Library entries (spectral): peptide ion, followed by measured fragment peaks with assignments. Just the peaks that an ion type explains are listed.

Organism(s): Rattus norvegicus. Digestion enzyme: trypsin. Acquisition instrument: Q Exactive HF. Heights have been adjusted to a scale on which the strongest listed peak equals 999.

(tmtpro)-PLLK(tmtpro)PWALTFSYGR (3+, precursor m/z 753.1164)
120.081 [124] [imm(F)]
136.076 [106] [imm(Y)]
175.119 [81] [y1+]
305.215 [166] [cleaved tag]
515.351 [121] [b2+]
628.436 [139] [b3+]
730.353 [83] [y6+]
843.436 [94] [y7+]
914.473 [109] [y8+]
1060.738 [377] [b4+]
1100.553 [63] [y9+]
1197.606 [999] [y10+]
1343.872 [53] [b6+]
1414.908 [85] [b7+]
1629.909 [187] [y11+]
1742.991 [98] [y12+]
Probability: 0.99